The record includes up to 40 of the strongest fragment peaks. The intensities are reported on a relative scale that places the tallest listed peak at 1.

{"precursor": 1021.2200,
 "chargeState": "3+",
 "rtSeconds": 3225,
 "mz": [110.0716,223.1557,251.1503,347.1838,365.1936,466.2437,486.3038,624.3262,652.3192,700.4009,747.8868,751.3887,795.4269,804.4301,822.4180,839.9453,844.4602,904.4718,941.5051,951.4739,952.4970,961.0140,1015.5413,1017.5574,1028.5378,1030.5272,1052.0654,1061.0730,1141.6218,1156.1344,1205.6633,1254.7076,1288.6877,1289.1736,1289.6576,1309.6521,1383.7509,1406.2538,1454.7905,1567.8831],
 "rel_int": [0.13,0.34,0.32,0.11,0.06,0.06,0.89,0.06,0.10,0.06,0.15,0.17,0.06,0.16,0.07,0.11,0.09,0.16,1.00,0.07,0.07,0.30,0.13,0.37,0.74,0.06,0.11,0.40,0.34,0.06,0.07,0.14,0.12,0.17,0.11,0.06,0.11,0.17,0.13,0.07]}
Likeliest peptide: HINTWVAEKTEGKIAELLSPGSVDPLTR
Confidence in the match: secure, 99%
Mods: none
Calculated monoisotopic mass: 3060.6244 Da
Mass error: +4.5 ppm
Intensity explained: 94%
Bond coverage: 18 of 27
Taxon: Homo sapiens
Measured neutral mass: 3060.638 Da
Order not fixed by the main ion series: H1-I2, K9-E11, G12-K13, G21-S22, V23-D24, P25-R28
Identified fragments:
941.5051	y9
486.3038	y4
1028.5378	y10
1061.0730	b19²⁺
1017.5574	b18²⁺
223.1557	a2
1141.6218	y11
251.1503	b2
961.0140	b17²⁺
751.3887	b6
1406.2538	y26²⁺
904.4718	b16²⁺
804.4301	b14²⁺
747.8868	b13²⁺
1254.7076	y12
1454.7905	y14
110.0716	imm. H
1015.5413	precursor-NH3³⁺
1052.0654	b19-H2O²⁺
347.1838	b3-H2O
839.9453	b15²⁺
1383.7509	y13
652.3192	b5
844.4602	y8
1205.6633	y23²⁺
951.4739	b8
822.4180	b7
1567.8831	y15
952.4970	b17-NH3²⁺
624.3262	a5
700.4009	y6
1156.1344	y22²⁺
365.1936	b3
795.4269	b14-H2O²⁺
466.2437	b4
1309.6521	b11

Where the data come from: Sample: Homo sapiens. Protease used: trypsin. The spectra were recorded with HCD fragmentation.